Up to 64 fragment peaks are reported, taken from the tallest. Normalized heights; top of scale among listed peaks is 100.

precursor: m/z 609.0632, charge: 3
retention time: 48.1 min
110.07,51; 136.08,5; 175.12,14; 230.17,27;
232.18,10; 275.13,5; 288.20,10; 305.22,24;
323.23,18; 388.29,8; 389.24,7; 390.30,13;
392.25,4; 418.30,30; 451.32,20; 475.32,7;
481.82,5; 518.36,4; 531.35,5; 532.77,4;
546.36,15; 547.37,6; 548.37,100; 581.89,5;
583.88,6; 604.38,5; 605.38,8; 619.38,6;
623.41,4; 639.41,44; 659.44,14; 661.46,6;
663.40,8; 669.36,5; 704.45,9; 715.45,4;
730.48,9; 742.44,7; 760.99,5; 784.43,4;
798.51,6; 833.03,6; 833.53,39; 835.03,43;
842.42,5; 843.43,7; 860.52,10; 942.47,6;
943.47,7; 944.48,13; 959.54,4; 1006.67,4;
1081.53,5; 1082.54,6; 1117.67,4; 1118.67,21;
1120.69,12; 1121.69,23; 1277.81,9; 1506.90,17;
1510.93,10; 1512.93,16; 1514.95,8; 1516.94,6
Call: [+304.2071]-LGAIAK[+304.2071]DPK[+304.2071] [0.99]
Molecular formula: C65[13C]21H148N14[15N]6O21; Theoretical neutral mass: 1824.1655 Da; Precursor mass error: +1.3 ppm; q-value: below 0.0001; Source protein: Collagen alpha-2(VI) chain (Col6a2, Q02788); Measured neutral mass: 1824.168 Da; Order not shown by the fragments: none
Matched peaks: y2+ 548.37; b7++ 639.41; b1+ 418.30; whole tag 305.22; y1+ 451.32; b3+ 546.36; b4+ 659.44; a1+ 390.30; b7+ 1277.81; y8++ 704.45; b5+ 730.48; y3+ 663.40; b2+ 475.32; y5++ 583.88; int. AK[+304.2071]D 619.38; y2-NH3+ 531.35; b6++ 581.89; a3+ 518.36

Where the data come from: The biological source of the sample is Mus musculus. The sample: material: heart. The peptides come from proteins digested with trypsin. Which instrument and fragmentation? Orbitrap Fusion Lumos and HCD.